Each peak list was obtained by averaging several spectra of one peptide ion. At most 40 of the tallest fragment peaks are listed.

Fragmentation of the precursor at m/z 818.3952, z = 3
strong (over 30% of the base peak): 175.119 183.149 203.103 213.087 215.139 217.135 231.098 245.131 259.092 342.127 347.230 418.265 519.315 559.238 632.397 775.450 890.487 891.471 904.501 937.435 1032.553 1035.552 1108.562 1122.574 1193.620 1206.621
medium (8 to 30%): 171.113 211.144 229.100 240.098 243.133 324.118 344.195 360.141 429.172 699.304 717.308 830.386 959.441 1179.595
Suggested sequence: TEQQAASLEETAASM(+15.99)EQLTATVK
Confidence: 55%
Ions assigned: 203.103 = a2+ | 213.087 = b2-H2O+ | 231.098 = b2+ | 342.127 = b3-NH3+ | 347.230 = y3+ | 360.141 = internal-EET | 418.265 = y4+ | 519.315 = y5+ | 632.397 = y6+

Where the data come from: The material is from Escherichia coli. The method of fragmentation was HCD.